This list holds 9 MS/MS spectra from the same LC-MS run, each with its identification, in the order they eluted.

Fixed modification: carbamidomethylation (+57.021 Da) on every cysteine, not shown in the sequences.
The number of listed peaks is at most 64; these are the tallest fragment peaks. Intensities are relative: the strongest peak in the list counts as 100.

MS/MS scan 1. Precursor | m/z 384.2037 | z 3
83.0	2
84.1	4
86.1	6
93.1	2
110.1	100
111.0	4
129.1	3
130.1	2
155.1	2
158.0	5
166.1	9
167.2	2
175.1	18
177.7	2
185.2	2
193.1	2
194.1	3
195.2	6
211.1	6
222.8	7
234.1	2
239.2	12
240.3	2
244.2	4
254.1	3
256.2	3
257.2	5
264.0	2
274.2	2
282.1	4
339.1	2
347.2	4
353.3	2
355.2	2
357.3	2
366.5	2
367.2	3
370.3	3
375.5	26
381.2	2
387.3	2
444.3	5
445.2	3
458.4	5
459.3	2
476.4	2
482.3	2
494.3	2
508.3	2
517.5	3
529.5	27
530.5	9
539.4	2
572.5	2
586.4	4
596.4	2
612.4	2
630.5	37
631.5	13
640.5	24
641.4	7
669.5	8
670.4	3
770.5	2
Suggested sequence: VSGHTPGAPTAR
Confidence: 99%
Mods: none
Calculated monoisotopic mass: 1149.5891 Da
Error: +0.2 ppm
Share of listed intensity explained: 33%
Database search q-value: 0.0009
Neutral mass: 1149.589 Da
Fragment ions: 175.1 (y1), 347.2 (y3), 444.3 (y4), 572.5 (y6), 669.5 (y7), 770.5 (y8), 244.2 (b3), 381.2 (b4), 110.1 (H immonium), 670.4 (y7 M+1)

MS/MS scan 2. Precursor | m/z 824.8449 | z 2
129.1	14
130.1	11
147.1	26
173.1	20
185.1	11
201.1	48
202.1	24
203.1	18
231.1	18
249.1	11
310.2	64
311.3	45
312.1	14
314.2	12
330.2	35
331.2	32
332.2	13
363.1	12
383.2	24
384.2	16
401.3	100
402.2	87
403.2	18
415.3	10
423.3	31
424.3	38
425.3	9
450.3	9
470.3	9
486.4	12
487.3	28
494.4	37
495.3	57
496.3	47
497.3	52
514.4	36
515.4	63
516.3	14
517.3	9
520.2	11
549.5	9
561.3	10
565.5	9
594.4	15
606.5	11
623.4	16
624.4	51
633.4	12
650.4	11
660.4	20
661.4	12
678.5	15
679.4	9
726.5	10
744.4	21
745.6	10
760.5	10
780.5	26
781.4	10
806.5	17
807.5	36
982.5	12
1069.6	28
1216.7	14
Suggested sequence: TETTM[+15.9949]STTWCASEK
Confidence: 90%
Mods: oxidation on M5
Calculated monoisotopic mass: 1647.6756 Da
Error: -0.2 ppm
Share of listed intensity explained: 13%
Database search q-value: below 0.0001
Neutral mass: 1647.675 Da
Fragment ions: 147.1 (y1), 363.1 (y3), 594.4 (y5), 780.5 (y6), 982.5 (y8), 1069.6 (y9), 1216.7 (y10), 231.1 (b2), 129.1 (y1-H2O), 314.2 (b3-H2O), 415.3 (b4-H2O), 781.4 (y6 M+1)

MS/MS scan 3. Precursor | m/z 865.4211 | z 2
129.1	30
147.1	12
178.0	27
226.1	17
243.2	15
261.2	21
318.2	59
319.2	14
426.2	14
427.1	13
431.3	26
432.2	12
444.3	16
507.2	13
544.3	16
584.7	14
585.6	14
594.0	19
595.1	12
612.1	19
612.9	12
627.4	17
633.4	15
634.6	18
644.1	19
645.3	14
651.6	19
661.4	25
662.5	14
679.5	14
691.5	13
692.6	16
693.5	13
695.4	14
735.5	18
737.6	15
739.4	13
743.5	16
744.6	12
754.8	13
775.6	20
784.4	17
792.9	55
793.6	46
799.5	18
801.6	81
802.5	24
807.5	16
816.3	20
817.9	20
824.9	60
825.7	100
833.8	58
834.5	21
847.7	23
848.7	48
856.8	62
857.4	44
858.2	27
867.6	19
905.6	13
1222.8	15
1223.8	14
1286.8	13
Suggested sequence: QNSNPHM[+15.9949]TIM[+15.9949]LIGNK
Confidence: 99%
Mods: oxidation on M7 and oxidation on M10
Calculated monoisotopic mass: 1728.8287 Da
Error: -0.6 ppm
Share of listed intensity explained: 36%
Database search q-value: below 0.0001
Neutral mass: 1728.828 Da
Fragment ions: 147.1 (y1), 261.2 (y2), 318.2 (y3), 431.3 (y4), 544.3 (y5), 691.5 (y6), 905.6 (y8), 1286.8 (y11), 644.1 (y11^2+), 801.6 (y14^2+), 243.2 (b2), 444.3 (b4), 129.1 (y1-H2O), 226.1 (b2-NH3), 426.2 (b4-H2O), 735.5 (b13^2+ or y13-H2O^2+), 792.9 (b14^2+ or y14-H2O^2+), 856.8 (precursor-H2O^2+), 857.4 (precursor-NH3^2+)

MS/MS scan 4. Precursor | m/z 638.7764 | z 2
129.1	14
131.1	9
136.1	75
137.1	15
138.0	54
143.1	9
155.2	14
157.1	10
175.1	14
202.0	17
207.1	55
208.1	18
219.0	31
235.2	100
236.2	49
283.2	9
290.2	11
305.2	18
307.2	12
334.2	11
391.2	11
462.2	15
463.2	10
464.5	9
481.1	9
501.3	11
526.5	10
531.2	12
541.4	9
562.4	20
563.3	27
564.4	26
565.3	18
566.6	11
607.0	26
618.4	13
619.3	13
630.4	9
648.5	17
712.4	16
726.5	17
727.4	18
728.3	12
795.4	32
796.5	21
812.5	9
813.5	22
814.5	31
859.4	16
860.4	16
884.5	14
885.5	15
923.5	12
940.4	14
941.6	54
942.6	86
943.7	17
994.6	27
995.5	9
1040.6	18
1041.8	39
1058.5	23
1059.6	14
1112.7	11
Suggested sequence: AM[+15.9949]AQFFDM[+15.9949]QR
Confidence: 90%
Mods: oxidation on M2 and oxidation on M8
Calculated monoisotopic mass: 1275.5376 Da
Error: +0.5 ppm
Share of listed intensity explained: 11%
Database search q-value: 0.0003
Neutral mass: 1275.538 Da
Fragment ions: 175.1 (y1), 859.4 (y6), 1058.5 (y8), 219.0 (b2), 290.2 (b3), 157.1 (y1-H2O), 565.3 (y4 or b5), 712.4 (y5 or b6), 1059.6 (y8 M+1)

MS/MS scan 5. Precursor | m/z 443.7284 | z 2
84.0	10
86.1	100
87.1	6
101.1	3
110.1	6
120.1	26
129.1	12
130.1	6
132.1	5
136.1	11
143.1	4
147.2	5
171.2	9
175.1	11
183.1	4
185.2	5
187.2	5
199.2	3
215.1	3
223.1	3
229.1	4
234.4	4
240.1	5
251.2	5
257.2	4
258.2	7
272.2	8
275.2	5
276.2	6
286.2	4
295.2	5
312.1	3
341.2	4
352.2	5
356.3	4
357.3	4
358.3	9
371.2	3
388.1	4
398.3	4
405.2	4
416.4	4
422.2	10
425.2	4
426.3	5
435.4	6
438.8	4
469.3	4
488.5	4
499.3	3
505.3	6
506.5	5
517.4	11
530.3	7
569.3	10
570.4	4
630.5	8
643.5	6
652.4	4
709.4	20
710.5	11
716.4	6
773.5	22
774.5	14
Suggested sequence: IGFFM[+15.9949]QK
Confidence: 99%
Mods: oxidation on M5
Calculated monoisotopic mass: 885.4419 Da
Error: +0.4 ppm
Share of listed intensity explained: 24%
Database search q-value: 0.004
Neutral mass: 885.442 Da
Fragment ions: 147.2 (y1), 275.2 (y2), 422.2 (y3), 569.3 (y4), 716.4 (y5), 773.5 (y6), 171.2 (b2), 129.1 (y1-H2O), 257.2 (y2-H2O), 258.2 (y2-NH3), 405.2 (y3-NH3), 120.1 (F immonium), 570.4 (y4 M+1)

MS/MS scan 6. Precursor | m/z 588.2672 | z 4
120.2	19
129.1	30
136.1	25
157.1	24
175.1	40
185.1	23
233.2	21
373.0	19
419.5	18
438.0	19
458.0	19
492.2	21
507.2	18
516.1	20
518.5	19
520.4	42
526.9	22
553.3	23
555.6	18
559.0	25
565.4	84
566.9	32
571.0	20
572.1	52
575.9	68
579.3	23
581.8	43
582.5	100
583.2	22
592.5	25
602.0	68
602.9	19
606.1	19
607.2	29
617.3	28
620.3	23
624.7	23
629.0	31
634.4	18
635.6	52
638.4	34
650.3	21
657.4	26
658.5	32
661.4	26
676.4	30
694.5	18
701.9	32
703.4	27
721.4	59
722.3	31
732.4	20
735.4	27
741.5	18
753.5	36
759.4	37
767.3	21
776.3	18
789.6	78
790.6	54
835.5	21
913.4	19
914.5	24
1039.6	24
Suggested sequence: GNHEDPAINSLYGFQDECKR
Confidence: 99%
Mods: only the fixed ones
Calculated monoisotopic mass: 2349.0444 Da
Error: -2.0 ppm
Share of listed intensity explained: 28%
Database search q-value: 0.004
Neutral mass: 2349.040 Da
Fragment ions: 175.1 (y1), 592.5 (y4), 835.5 (y6), 1039.6 (y8), 520.4 (y8^2+), 602.0 (y9^2+), 658.5 (y10^2+), 701.9 (y11^2+), 638.4 (y16^3+), 438.0 (b4), 553.3 (b5), 650.3 (b6), 721.4 (b7), 518.5 (b10^2+), 157.1 (y1-H2O), 120.2 (F immonium), 136.1 (Y immonium), 722.3 (b7 M+1)

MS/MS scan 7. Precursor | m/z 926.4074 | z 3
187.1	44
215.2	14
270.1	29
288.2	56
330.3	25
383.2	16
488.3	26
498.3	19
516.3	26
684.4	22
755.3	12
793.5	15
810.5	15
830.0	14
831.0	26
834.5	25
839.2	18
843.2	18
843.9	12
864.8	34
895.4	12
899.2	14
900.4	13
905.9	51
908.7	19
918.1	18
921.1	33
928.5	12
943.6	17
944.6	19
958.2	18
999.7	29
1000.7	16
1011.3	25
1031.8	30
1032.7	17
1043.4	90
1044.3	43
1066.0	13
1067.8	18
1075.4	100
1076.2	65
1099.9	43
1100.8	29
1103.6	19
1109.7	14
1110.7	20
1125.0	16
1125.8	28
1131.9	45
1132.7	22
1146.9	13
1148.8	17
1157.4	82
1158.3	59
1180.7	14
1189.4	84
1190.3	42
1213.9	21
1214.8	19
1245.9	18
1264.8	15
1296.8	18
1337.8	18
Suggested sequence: GETLDISFTRPVM[+15.9949]CM[+15.9949]HADECFTK
Confidence: 90%
Mods: oxidation on M13 and oxidation on M15
Calculated monoisotopic mass: 2776.1965 Da
Error: +1.4 ppm
Share of listed intensity explained: 33%
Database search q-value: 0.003
Neutral mass: 2776.200 Da
Fragment ions: 684.4 (y5), 958.2 (y15^2+), 1031.8 (y16^2+), 1075.4 (y17^2+), 1131.9 (y18^2+), 1189.4 (y19^2+), 1245.9 (y20^2+), 831.0 (y20^3+), 864.8 (y21^3+), 187.1 (b2), 288.2 (b3), 516.3 (b5), 270.1 (b3-H2O), 383.2 (b4-H2O), 498.3 (b5-H2O), 488.3 (a5 or y11^3+)

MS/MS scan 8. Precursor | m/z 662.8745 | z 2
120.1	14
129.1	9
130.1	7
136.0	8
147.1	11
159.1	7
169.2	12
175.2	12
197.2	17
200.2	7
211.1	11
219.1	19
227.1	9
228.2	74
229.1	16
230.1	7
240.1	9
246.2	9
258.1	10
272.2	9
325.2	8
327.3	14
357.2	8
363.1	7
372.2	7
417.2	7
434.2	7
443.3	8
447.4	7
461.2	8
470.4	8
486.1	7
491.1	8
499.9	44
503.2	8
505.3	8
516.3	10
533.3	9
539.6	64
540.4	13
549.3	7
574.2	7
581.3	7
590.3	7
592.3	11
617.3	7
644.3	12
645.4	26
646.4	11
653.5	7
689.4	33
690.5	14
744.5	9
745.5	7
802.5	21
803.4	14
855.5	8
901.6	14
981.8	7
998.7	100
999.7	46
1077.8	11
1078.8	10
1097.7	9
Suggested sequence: INVPVLGVCTPR
Confidence: 99%
Mods: only the fixed ones
Calculated monoisotopic mass: 1323.7333 Da
Error: +0.9 ppm
Share of listed intensity explained: 48%
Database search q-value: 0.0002
Neutral mass: 1323.734 Da
Fragment ions: 175.2 (y1), 272.2 (y2), 533.3 (y4), 689.4 (y6), 802.5 (y7), 901.6 (y8), 998.7 (y9), 499.9 (y9^2+), 1097.7 (y10), 228.2 (b2), 327.3 (b3), 516.3 (y4-NH3), 211.1 (b2-NH3), 505.3 (b5-H2O), 200.2 (a2), 690.5 (y6 M+1), 803.4 (y7 M+1), 999.7 (y9 M+1)

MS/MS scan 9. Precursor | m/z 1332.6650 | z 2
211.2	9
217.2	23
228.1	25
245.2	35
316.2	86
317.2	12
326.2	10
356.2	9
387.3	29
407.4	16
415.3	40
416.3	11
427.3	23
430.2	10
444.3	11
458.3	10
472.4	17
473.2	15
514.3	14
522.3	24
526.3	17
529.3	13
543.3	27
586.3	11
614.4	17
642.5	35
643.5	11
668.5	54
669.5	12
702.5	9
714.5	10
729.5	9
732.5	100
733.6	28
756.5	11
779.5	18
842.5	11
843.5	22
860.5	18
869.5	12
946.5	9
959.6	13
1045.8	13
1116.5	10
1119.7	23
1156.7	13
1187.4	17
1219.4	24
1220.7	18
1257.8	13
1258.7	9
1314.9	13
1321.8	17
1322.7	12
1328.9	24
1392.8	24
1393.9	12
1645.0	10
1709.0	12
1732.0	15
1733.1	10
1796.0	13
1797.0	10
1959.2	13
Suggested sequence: VQPFAVGGLSGCVATTCVQPIDM[+15.9949]IK
Confidence: 99%
Mods: oxidation on M23
Calculated monoisotopic mass: 2663.3121 Da
Error: +1.2 ppm
Share of listed intensity explained: 49%
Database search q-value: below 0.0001
Neutral mass: 2663.315 Da
Fragment ions: 407.4 (y3), 522.3 (y4), 732.5 (y6), 860.5 (y7), 959.6 (y8), 1119.7 (y9), 1220.7 (y10), 1321.8 (y11), 1392.8 (y12), 1709.0 (y15), 1796.0 (y16), 1219.4 (y23^2+), 228.1 (b2), 472.4 (b4), 543.3 (b5), 642.5 (b6), 756.5 (b8), 869.5 (b9), 714.5 (y6-H2O), 842.5 (y7-H2O), 843.5 (y7-NH3), 211.2 (b2-NH3), 526.3 (b5-NH3), 1156.7 (b12-NH3), 614.4 (a6), 643.5 (b6 M+1), 733.6 (y6 M+1), 1322.7 (y11 M+1), 1393.9 (y12 M+1), 1797.0 (y16 M+1)

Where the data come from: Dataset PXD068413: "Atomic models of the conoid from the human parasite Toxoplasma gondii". The sample material stems from Toxoplasma gondii. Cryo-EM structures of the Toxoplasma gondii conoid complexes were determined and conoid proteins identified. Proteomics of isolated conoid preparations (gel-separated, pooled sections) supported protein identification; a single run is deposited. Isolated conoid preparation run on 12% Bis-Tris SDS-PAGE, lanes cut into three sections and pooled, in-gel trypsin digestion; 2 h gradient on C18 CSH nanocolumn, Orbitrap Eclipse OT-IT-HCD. The protein sample was treated with trypsin for digestion. Spectra from Orbitrap Eclipse. MS2 resolution: low (0.5 m/z tolerance).